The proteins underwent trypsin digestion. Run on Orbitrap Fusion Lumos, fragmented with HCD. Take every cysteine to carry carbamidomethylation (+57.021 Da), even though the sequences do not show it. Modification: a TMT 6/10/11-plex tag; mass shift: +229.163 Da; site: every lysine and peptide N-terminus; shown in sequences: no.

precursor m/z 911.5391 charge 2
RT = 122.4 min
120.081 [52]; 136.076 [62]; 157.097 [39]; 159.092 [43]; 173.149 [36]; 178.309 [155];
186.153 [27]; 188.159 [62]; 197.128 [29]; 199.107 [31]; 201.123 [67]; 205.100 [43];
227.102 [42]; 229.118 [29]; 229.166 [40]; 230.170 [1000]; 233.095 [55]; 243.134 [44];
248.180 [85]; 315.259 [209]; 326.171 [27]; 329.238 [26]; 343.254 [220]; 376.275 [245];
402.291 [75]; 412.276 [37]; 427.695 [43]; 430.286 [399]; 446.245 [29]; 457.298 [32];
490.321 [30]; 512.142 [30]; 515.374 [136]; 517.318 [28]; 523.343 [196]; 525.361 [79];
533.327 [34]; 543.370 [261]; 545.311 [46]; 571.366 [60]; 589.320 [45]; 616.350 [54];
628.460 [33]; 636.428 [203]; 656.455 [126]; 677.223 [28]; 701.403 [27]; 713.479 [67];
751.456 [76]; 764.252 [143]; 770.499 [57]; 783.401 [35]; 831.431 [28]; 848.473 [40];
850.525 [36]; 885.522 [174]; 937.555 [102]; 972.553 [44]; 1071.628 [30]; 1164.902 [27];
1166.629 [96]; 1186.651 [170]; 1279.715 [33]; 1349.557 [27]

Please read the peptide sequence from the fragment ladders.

From precursor m/z 911.5391 and charge 2+, the neutral mass comes to 1821.064 Da.

Series: y; read from: C-terminus; start: water plus a proton (19.018):
y1 376.275: +357.257 = K(+229.16)
y2 523.343: +147.068 = F
y3 636.428: +113.085 = L/I
y4 751.456: +115.028 = D
y5 850.525: +99.069 = V
y6 937.555: +87.030 = S
y 1166.629: +229.074 = maybe D + N; order not shown
y 1279.715: +113.086 = L/I
Final y -> MH+: 542.36 = a stretch that the mass alone does not identify

b ions in order from the N-terminus, measured from a proton (1.007):
b1 343.254: +342.247 = L/I with the terminal +229.16
b2 430.286: +87.032 = S
b3 543.370: +113.084 = L/I
b4 656.455: +113.085 = L/I
b5 713.479: +57.024 = G
b6 770.499: +57.020 = G
b7 885.522: +115.023 = D
b8 972.553: +87.031 = S
b9 1071.628: +99.075 = V
b10 1186.651: +115.023 = D
Step from the final b ion to the whole peptide (MH+ - H2O): 617.41 = a stretch that the mass alone does not identify

The matched peptide reads LSLLGGDSVDIFK and has a calculated mass of 1821.065 Da. The mass differences alone cannot distinguish L from I.

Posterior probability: 0.99
Annotated peaks:
376.275 → y1
523.343 → y2
636.428 → y3
751.456 → y4
850.525 → y5
937.555 → y6
1166.629 → y9
1279.715 → y10
343.254 → b1
430.286 → b2
543.370 → b3
656.455 → b4
713.479 → b5
770.499 → b6
885.522 → b7
972.553 → b8
1071.628 → b9
1186.651 → b10
412.276 → b2-H2O
525.361 → b3-H2O
315.259 → a1
402.291 → a2
515.374 → a3
628.460 → a4
201.123 → int SL
229.118 → int DI
120.081 → imm. F
230.170 → cleaved tag